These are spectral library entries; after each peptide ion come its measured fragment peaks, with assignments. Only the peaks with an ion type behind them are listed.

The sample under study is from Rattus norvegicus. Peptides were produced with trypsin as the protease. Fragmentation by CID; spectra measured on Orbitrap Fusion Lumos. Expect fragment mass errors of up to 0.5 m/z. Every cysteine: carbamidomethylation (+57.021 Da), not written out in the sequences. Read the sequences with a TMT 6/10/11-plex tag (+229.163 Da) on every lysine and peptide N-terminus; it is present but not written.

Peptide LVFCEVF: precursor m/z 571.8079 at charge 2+
166.11:0.06 y1
265.19:0.07 y2
394.24:0.12 y3
442.25:0.08 b2
536.16:0.14 y4-H2O
562.94:0.63 prec-H2O 2+
589.37:0.10 b3
878.49:1.00 b5
879.50:0.04 b5 iso1
977.57:0.64 b6
Assignment confidence: 99%

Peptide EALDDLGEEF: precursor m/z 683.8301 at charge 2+
277.12:0.19 y2-H2O
295.17:0.13 y2
463.27:0.10 y4-H2O
481.14:0.17 y4
543.26:0.11 b3
640.34:0.13 b4-H2O
658.54:0.21 b4
674.86:0.94 prec-H2O 2+
773.50:0.14 b5
886.48:1.00 b6
943.58:0.21 b7
1072.54:0.69 b8
1201.61:0.28 b9
Assignment confidence: 99%